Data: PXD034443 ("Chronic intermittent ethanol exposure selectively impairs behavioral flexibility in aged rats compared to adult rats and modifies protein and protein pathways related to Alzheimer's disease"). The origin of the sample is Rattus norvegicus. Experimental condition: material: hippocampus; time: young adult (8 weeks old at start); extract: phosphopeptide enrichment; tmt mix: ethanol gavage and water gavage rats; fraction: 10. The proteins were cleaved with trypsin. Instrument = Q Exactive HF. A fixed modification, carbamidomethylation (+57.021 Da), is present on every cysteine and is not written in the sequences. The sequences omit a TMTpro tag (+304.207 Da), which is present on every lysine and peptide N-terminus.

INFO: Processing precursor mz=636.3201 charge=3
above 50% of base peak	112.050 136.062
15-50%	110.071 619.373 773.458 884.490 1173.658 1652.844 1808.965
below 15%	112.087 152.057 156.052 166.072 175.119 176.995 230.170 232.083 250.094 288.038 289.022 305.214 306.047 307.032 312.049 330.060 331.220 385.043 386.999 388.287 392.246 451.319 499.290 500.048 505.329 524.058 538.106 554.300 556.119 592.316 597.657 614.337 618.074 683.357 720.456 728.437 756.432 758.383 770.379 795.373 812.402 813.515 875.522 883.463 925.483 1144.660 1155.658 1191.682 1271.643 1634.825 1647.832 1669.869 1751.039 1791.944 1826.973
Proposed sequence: SINHQIES[Phospho]PGERR (confident, 99%)
Chemical formula: C70[13C]7H129N24[15N]2O28P
Calculated monoisotopic mass: 1905.9383 Da
Mass error: +0.1 ppm
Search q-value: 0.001
From protein: LIM and calponin homology domains 1 (Limch1, A0A8I5XVC5)
Protein's organism: Rattus norvegicus
Assigned peaks:
- 175.119: y1
- 331.220: y2
- 614.337: y5
- 392.246: b1
- 505.329: b2
- 619.373: b3
- 756.432: b4
- 884.490: b5
- 499.290: b6 2+
- 683.357: y6-H3PO4
- 812.402: y7-H3PO4
- 925.483: y8-H3PO4
- 728.437: a4
- 110.071: immonium H
- 112.087: immonium R-NH3
- 305.214: whole tag